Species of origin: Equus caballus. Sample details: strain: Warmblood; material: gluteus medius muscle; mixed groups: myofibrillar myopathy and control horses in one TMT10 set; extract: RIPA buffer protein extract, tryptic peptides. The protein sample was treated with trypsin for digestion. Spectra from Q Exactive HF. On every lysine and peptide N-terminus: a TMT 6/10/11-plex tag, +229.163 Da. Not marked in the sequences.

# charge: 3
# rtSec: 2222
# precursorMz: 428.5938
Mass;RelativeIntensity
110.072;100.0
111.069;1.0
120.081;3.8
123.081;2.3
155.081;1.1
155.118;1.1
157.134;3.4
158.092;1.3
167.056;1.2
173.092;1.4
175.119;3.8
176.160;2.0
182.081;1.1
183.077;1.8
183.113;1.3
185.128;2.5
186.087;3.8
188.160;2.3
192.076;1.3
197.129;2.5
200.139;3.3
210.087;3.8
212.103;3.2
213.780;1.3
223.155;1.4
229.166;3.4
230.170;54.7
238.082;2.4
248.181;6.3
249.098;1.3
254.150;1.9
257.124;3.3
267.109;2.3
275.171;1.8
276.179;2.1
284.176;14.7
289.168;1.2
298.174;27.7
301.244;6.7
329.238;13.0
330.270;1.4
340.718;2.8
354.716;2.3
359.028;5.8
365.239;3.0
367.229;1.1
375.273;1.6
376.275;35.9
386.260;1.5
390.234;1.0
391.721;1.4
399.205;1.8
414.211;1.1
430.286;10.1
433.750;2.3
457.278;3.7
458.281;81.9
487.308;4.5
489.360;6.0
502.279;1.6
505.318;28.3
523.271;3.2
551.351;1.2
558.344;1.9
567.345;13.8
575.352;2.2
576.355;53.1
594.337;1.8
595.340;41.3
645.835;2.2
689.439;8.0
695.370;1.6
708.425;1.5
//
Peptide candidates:
1. VEHLAEK [95%]
PTMs: only the fixed ones; Molecular formula: C52[13C]8H100N12[15N]2O16; Error: -4.3 ppm; Matched intensity: 79%; Protein's organism: Equus caballus; Residues the ladder does not order: none
Labelled peaks:
mz,ion
376.275,y1 +K
505.318,y2 +E
576.355,y3 +A
689.439,y4 +L
329.238,b1 +V
458.281,b2 +E
595.340,b3 +H
298.174,b3++
708.425,b4 +L
354.716,b4++
390.234,b5++ +A
487.308,y2-H2O
558.344,y3-H2O
289.168,b3-H2O++
301.244,a1
430.286,a2
567.345,a3
157.134,internal-LA-CO
185.128,internal-LA
249.098,internal-EH-H2O
267.109,internal-EH
110.072,immonium H
230.170,intact tag